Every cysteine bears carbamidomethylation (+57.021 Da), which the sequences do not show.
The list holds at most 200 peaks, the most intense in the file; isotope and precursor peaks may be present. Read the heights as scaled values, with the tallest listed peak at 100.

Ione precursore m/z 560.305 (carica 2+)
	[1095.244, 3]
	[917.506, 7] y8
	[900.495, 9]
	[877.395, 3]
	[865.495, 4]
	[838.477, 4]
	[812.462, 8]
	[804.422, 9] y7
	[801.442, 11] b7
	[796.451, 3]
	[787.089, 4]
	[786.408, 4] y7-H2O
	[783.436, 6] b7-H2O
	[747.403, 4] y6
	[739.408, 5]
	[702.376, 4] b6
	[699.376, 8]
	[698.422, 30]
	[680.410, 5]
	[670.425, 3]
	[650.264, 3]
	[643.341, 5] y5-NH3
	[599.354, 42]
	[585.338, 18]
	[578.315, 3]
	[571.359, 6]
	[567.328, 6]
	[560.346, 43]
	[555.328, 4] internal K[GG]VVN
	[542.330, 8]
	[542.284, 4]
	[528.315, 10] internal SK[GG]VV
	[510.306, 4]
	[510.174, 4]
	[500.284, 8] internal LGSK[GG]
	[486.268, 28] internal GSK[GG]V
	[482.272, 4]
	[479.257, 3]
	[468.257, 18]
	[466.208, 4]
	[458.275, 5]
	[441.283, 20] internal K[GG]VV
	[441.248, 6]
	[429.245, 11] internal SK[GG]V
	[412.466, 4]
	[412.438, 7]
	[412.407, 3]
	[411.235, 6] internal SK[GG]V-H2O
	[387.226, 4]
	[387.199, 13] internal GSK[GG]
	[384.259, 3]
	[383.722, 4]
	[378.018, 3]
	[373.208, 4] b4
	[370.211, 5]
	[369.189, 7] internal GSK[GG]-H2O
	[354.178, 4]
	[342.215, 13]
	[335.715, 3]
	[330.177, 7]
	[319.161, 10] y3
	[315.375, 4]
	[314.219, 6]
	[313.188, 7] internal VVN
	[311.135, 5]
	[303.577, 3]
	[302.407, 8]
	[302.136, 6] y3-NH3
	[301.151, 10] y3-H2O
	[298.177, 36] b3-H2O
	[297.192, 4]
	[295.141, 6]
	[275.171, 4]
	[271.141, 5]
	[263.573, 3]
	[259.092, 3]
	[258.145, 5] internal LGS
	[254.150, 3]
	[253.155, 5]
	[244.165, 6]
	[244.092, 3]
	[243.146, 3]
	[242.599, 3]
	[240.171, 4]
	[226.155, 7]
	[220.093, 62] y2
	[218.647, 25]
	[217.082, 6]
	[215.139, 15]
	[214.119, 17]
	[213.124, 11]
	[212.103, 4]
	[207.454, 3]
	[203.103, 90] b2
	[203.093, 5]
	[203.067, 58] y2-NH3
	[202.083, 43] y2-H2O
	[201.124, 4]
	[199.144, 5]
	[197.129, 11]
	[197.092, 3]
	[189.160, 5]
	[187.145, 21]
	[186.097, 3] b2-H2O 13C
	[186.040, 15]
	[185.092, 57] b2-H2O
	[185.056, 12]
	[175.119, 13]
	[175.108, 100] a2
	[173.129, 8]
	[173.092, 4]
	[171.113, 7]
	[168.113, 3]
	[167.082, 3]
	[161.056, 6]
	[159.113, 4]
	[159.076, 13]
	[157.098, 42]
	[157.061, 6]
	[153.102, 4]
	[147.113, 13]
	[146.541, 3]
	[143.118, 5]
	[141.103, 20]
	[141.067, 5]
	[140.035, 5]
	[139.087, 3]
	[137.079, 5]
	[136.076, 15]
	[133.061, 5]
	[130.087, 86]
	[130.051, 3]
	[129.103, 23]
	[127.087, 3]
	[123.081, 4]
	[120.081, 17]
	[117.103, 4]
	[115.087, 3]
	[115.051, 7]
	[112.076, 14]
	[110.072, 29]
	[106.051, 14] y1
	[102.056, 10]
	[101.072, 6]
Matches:
* TTLGSK[GG]VVNS (confidence 0.99)
Calculated monoisotopic mass: 1118.5932 Da
Intensity explained: 40%
Backbone bonds with an ion: 7 of 9
Observed mass: 1118.595 Da

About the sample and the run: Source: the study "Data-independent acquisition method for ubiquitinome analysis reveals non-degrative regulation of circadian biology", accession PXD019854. The biological source of the sample is Homo sapiens. Lysis in SDC buffer, reduction/alkylation, trypsin/LysC digestion; basic reversed-phase fractionation into 96 fractions concatenated into pools; K-ε-GG antibody diGly enrichment; nanoLC (50 cm C18) on Q Exactive HF-X, DDA Top12 HCD for library. Conditions of this sample: strain: U2OS; material: cells; treatment: MG132 (proteasome inhibitor); dose: 10 µM; time: 4 h; medium: DMEM with 10% fetal bovine serum; extract: diGly (K-ε-GG) antibody enrichment; fraction: pool P2. For digestion, trypsin was used. Fragmentation: HCD.